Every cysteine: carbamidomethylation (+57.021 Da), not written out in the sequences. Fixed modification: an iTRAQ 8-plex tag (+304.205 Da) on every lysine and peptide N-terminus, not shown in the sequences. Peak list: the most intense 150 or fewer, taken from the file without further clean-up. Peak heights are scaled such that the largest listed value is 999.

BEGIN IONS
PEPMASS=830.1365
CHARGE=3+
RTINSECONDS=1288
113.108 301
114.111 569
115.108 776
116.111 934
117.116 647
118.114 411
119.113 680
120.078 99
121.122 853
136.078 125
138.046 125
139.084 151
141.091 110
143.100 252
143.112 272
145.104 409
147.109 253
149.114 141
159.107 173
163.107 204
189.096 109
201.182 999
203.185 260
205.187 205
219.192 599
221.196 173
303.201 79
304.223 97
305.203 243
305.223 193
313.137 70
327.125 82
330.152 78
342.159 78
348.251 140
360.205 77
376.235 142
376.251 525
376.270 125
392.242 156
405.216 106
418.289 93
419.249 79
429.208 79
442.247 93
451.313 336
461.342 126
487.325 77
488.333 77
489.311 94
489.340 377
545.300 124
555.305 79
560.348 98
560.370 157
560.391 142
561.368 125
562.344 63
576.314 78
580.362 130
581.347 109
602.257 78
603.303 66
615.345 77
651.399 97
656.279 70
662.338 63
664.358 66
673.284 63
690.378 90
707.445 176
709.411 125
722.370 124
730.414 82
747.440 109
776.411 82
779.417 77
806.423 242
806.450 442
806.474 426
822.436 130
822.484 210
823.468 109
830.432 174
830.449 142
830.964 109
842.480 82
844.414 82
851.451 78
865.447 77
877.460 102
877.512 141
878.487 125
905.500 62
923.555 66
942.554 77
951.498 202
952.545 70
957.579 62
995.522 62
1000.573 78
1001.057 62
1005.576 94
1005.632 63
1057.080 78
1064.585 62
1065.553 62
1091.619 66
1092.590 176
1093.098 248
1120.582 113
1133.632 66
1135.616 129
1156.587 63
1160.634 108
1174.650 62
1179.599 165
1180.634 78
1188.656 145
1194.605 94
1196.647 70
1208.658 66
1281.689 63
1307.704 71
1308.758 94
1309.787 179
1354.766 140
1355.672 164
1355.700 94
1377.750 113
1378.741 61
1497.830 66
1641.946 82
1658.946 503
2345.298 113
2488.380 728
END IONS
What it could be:
1) AIAFDEIDKAPEEK: 99%
PTMs: only the fixed ones | Molecular formula: C91[13C]21H182N25[15N]3O34 | Precursor mass error: -4.5 ppm | Share of listed intensity explained: 37% | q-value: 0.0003 | Precursor neutral mass: 2487.388 Da | Residues the ladder does not order: D5-E6
Labelled peaks: 451.313 [y1], 580.362 [y2], 709.411 [y3], 806.450 [y4], 1309.787 [y6], 1057.080 [y13(2+)], 376.251 [b1], 489.340 [b2], 560.370 [b3], 707.445 [b4], 951.498 [b6], 1064.585 [b7], 1179.599 [b8], 806.474 [b9(2+)], 562.344 [y2-H2O], 348.251 [a1], 461.342 [a2], 113.108 [reporter ion], 114.111 [reporter ion], 115.108 [reporter ion], 116.111 [reporter ion], 117.116 [reporter ion], 118.114 [reporter ion], 119.113 [reporter ion], 121.122 [reporter ion]

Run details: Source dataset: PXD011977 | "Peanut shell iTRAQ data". Material from Arachis hypogaea was analysed. Recorded for this sample: run type: fraction series; material: shell; extract: high-pH reversed-phase peptide fraction; itraq channels: mixed treatment conditions. Proteins were subjected to digestion with trypsin. Instrument for these spectra: TripleTOF 5600.